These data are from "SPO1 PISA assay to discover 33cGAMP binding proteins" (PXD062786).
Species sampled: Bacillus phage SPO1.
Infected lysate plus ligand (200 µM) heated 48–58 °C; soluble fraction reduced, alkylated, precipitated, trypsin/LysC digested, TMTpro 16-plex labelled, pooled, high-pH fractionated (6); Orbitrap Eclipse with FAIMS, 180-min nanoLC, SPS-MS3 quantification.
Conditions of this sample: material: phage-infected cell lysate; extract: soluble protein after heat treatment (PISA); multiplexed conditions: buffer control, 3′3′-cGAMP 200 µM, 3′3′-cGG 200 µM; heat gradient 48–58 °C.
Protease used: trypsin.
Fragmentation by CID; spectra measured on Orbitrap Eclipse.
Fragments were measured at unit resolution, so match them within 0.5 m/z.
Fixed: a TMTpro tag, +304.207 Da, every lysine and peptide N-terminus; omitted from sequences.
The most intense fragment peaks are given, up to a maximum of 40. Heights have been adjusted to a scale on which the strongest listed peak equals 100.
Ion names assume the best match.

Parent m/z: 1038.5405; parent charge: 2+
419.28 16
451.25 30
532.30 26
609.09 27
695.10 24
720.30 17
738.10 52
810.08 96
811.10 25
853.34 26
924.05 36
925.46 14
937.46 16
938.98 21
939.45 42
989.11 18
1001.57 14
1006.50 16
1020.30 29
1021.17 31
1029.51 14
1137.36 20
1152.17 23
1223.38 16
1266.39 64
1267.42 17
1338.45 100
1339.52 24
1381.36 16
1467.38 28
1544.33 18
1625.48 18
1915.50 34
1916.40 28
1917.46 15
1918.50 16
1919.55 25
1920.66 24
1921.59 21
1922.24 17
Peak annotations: 451.25: y1 +K | 609.09: y3 +SA | 738.10: y4 +E | 853.34: y5 +D | 924.05: y6 +A | 1137.36: y8 +VN | 1266.39: y9 +E | 1381.36: y10 +D | 1544.33: y11 +Y | 532.30: b2 +NL | 695.10: b3 +Y | 810.08: b4 +D | 939.45: b5 +E | 1152.17: b7 +VN | 1223.38: b8 +A | 1338.45: b9 +D | 1467.38: b10 +E | 1625.48: b12 +SA | 1020.30: b6-H2O or y7-H2O | 1021.17: b6-NH3 or y7-NH3 | 1029.51: precursor-H2O++ | 811.10: b4 iso1 | 1267.42: y9 iso1 | 1339.52: b9 iso1
Assignment: NLYDEVNADESAK (almost certain)
Modifications: only the fixed ones
Error: -0.2 ppm
Intensity explained: 72%
Cleavages seen: 9 of 12
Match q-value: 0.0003
Residues the ladder does not order: N1-L2, V6-N7, S11-A12